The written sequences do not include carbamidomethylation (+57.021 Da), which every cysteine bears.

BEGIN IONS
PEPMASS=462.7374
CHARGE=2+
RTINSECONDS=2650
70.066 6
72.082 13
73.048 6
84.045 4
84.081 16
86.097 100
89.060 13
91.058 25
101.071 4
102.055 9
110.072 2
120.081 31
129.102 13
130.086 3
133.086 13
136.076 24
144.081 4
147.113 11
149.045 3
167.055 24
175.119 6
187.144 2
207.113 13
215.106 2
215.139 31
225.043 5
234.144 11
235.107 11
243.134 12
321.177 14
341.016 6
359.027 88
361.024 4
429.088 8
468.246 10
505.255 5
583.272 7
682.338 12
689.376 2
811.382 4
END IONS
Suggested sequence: LEVDFSSK
Match probability: 99%
Chemical formula: C41H65N9O15; Matched intensity: 56%; Neutral mass: 923.460 Da; Order taken from the database: none
Assigned peaks:
147.113: y1
234.144: y2
321.177: y3
468.246: y4
583.272: y5
682.338: y6
811.382: y7
243.134: b2
129.102: y1-H2O
130.086: y1-NH3
215.139: a2
207.113: internal FS-CO
235.107: internal FS
72.082: Imm-V
84.045: Imm-E-H2O
84.081: Imm-K-NH3
86.097: Imm-L/I
102.055: Imm-E
120.081: Imm-F

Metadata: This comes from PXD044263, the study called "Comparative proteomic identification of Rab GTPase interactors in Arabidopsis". The specimen is from Arabidopsis thaliana. Recorded for this sample: strain: Col-0; material: roots; treatment: naphthyl acetic acid; dose: 5 µM; time: 3 days after treatment (17 days growth); medium: 0.3x Murashige and Skoog, 1% sucrose, liquid; extract: anti-GFP co-immunoprecipitation of crosslinked microsomes. Digestion of the proteins employed trypsin. Mass spectrometer used: Q Exactive.